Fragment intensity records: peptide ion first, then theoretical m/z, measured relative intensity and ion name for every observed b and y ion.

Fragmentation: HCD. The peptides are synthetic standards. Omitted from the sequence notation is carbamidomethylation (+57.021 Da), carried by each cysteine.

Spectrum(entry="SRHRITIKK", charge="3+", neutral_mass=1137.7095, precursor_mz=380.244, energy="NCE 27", mz=[496.809,432.762,376.220,269.154,147.113], RelativeIntensity=[999,94,47,37,193], annotation=["b8 2+","b7 2+","b6 2+","b4 2+","y1"])

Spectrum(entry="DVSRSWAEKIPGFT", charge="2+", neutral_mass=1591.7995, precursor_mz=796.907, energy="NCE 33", mz=[1172.606,1059.522,931.427,802.384,739.394,737.378,586.807,534.292,421.208,267.134,120.066], RelativeIntensity=[566,432,194,89,57,95,180,62,999,252,133], annotation=["b10","b9","b8","b7","y13 2+","b13 2+","b10 2+","y5","y4","y2","y1"])

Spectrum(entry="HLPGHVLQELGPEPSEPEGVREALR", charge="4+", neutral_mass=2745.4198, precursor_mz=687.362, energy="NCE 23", mz=[1181.643,1124.621,1053.545,1011.537,997.003,932.974,868.452,860.936,832.766,811.910,800.415,783.400,754.436,734.873,704.373,670.352,668.666,641.352,591.325,579.304,578.309,562.814,542.283,541.609,522.602,513.788,506.272,441.751,377.722,321.180,252.150,251.150], RelativeIntensity=[124,36,38,43,54,124,256,40,542,999,50,803,58,44,84,554,43,58,462,102,37,429,65,115,310,86,559,132,83,64,46,379], annotation=["b11","b10","y19 2+","b9","y18 2+","y17 2+","y16 2+","b16 2+","y23 3+","y15 2+","y22 3+","y14 2+","b7","y13 2+","b13 2+","y12 2+","b19 3+","b6","b11 2+","y16 3+","y10 2+","b10 2+","b5","y15 3+","y14 3+","y9 2+","b9 2+","b8 2+","b7 2+","b6 2+","b7 3+","b2"])

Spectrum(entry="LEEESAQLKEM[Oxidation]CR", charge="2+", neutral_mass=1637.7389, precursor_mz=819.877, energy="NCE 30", mz=[1396.620,1267.577,1157.568,1138.534,1051.502,980.465,900.431,852.407,787.347,763.335,739.323,698.813,659.288,634.292,611.228,588.251,569.771,501.219,482.185,372.177,335.150,243.134,175.119], RelativeIntensity=[179,176,178,479,408,530,217,618,264,494,795,999,167,505,681,105,492,263,323,345,148,806,151], annotation=["y11","y10","b10","y9","y8","y7","b8","y6","b7","y12 2+","y5","y11 2+","b6","y10 2+","y4","b5","y9 2+","b4","y3","b3","y2","b2","y1"])

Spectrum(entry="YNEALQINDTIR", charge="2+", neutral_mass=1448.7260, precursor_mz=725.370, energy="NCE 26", mz=[1061.490,1043.584,972.547,859.463,731.405,618.321,591.277,504.278,478.193,407.156,389.251,278.114,175.119], RelativeIntensity=[518,548,999,901,752,648,171,128,399,444,107,605,101], annotation=["b9","y9","y8","y7","y6","y5","b5","y4","b4","b3","y3","b2","y1"])